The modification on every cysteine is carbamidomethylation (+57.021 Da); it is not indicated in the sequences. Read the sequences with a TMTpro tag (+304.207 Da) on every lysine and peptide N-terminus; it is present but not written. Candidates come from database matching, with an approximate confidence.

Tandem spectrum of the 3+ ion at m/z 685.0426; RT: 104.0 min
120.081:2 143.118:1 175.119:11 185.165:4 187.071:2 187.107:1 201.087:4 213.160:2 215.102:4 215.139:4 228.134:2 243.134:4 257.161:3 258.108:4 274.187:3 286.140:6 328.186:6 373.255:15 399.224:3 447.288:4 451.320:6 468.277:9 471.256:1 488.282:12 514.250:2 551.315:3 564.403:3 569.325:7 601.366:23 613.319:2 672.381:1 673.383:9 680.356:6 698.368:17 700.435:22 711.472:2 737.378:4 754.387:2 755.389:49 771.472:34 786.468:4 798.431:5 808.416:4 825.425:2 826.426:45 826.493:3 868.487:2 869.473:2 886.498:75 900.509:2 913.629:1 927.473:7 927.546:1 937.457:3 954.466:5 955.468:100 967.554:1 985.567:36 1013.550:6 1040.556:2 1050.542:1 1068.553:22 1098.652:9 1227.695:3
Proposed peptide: YTEGAELVDAVLDVVR - 99%
PTMs: only the fixed ones
Molecular formula: C85[13C]7H150N20[15N]2O30
Monoisotopic mass: 2052.1064 Da
Mass error: -0.2 ppm
Share of listed intensity explained: 91%
Bond coverage: 15 of 15
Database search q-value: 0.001
Species: Rattus norvegicus
Cleavage: one end was not made by the enzyme
Order taken from the database: none
Interpreted peaks: y1 175.119, internal-LV-CO 185.165, internal-EG 187.071, internal-VD-CO 187.107, internal-AE 201.087, internal-LV 213.160, internal-VD 215.102, internal-EL-CO 215.139, internal-EL 243.134, y2-NH3 257.161, internal-EGA 258.108, y2 274.187, internal-VDA 286.140, internal-LVD 328.186, y3 373.255, internal-LVDA 399.224, b1 468.277, y4-NH3 471.256, y4 488.282, b2-H2O 551.315, b2 569.325, y5 601.366, b3-H2O 680.356, b3 698.368, y6 700.435, b4-H2O 737.378, b4 755.389, y7 771.472, a5 798.431, b5-H2O 808.416, b5 826.426, y8-H2O 868.487, y8-NH3 869.473, y8 886.498, a6 927.473, b6-H2O 937.457, b6 955.468, y9-H2O 967.554, y9 985.567, a7 1040.556, b7-H2O 1050.542, b7 1068.553, y10 1098.652, y11 1227.695

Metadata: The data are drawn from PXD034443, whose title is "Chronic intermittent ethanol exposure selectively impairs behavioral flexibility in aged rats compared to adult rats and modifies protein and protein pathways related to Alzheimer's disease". Organism of origin: Rattus norvegicus. The sample: material: hippocampus; time: young adult (8 weeks old at start); tmt mix: ethanol gavage and water gavage rats; fraction: 23. The digest was prepared with trypsin. Instrument for these spectra: Q Exactive HF.